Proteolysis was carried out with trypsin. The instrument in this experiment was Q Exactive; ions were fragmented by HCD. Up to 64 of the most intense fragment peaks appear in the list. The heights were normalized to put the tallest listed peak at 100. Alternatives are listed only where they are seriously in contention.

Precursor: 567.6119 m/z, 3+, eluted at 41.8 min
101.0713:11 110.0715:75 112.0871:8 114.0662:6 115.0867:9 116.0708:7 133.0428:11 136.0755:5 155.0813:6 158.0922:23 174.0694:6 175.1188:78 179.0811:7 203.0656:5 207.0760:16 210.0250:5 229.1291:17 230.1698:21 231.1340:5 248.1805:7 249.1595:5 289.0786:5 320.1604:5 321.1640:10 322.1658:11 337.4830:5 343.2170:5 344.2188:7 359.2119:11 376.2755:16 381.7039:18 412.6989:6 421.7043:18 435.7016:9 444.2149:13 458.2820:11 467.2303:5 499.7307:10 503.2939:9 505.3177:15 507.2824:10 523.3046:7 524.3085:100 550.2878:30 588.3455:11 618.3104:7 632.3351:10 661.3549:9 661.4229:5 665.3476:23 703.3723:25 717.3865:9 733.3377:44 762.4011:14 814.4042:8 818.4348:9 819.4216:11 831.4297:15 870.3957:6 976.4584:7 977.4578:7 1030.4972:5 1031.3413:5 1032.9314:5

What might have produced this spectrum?
(tmt)-EVC(cam)DHQAEQLSR
Match probability: 99%

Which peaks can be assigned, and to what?
101.0713 -> immonium Q; 110.0715 -> immonium H; 112.0871 -> immonium R-NH3; 133.0428 -> immonium C(cam); 158.0922 -> y1-NH3; 175.1188 -> y1; 230.1698 -> whole tag; 359.2119 -> b1; 435.7016 -> b5 2+; 458.2820 -> b2; 499.7307 -> b6 2+; 503.2939 -> y4; 618.3104 -> b3; 632.3351 -> y5; 703.3723 -> y6; 733.3377 -> b4; 814.4042 -> y7-NH3; 831.4297 -> y7; 870.3957 -> b5

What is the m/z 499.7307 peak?
The peak at m/z 499.7307 is the ion b6 2+, which here means the first 6 residues (EVCDHQ), charge 2+.

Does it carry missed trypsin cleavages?
The peptide contains none.

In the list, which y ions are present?
y1, y4, y5, y6 and y7.

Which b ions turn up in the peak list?
b1, b2, b3, b4, b5 and b6.